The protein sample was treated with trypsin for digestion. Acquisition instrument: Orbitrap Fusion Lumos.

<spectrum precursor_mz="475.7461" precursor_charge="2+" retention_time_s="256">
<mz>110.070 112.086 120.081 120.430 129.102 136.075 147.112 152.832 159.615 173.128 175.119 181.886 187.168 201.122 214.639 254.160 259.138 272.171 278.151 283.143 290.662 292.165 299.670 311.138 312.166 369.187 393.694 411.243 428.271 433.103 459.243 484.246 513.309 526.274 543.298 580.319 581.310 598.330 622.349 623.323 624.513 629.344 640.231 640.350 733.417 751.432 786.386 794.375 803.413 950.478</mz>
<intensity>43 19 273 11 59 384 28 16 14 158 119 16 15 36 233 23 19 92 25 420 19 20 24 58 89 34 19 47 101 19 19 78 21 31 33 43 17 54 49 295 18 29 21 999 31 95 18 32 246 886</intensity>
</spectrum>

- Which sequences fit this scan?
  FYPDRPR (prob. 99%)

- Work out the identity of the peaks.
  m/z 640.350: y5
m/z 950.478: precursor
m/z 283.143: a2
m/z 136.075: imm. Y
m/z 623.323: y5-NH3
m/z 120.081: imm. F
m/z 803.413: y6
m/z 175.119: y1
m/z 428.271: y3
m/z 272.171: y2
m/z 312.166: y5-NH3++
m/z 311.138: b2
m/z 411.243: y3-NH3
m/z 369.187: internal-PDR
m/z 543.298: y4
m/z 526.274: y4-NH3
m/z 254.160: y2-H2O
m/z 112.086: imm. R-NH3
m/z 393.694: y6-NH3++
m/z 786.386: y6-NH3